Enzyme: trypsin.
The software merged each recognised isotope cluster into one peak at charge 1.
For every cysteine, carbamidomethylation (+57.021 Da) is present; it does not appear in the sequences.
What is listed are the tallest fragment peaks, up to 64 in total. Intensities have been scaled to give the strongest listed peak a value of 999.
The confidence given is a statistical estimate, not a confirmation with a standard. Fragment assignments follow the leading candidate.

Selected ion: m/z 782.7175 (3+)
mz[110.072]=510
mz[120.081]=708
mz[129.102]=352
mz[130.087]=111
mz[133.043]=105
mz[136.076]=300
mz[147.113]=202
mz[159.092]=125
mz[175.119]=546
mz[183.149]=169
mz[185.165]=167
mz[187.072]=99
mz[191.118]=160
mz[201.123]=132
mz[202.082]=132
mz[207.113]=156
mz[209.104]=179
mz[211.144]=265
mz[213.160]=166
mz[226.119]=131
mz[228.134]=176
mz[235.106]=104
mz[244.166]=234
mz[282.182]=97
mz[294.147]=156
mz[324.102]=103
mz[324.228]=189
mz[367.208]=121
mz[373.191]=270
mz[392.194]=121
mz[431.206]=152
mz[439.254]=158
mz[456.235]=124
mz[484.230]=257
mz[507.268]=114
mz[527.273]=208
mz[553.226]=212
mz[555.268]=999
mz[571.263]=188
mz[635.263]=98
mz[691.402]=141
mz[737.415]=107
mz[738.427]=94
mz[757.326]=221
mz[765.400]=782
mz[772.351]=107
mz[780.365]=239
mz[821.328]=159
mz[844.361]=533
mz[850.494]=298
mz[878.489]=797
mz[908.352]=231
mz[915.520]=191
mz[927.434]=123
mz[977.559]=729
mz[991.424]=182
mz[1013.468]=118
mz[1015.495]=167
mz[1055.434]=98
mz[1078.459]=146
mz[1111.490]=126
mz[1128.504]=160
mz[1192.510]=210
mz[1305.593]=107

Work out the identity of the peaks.
mz,ion
147.113,y1
294.147,y2
431.206,y3
635.263,y5
821.328,y7
908.352,y8
1055.434,y9
484.230,b4
555.268,b5
765.400,b7
878.489,b8
977.559,b9
129.102,y1-H2O
130.087,y1-NH3
367.208,y3-CH4SO
571.263,y5-CH4SO
757.326,y7-CH4SO
844.361,y8-CH4SO
991.424,y9-CH4SO
1078.459,y10-CH4SO
1192.510,y11-CH4SO
1305.593,y12-CH4SO
191.118,a2
456.235,a4
527.273,a5
737.415,a7
850.494,a8
183.149,internal PL-CO
185.165,internal IV-CO
187.072,internal GE
202.082,internal NS
207.113,internal SF-CO
209.104,internal HA
211.144,internal PL
213.160,internal IV
228.134,internal LN
235.106,internal SF
282.182,internal APL
324.228,internal PLI
110.072,H immonium
120.081,F immonium

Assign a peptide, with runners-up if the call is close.
AFQHAPLIVLNSFSGEGM[+15.9949]HM[+15.9949]K (firm, 99%)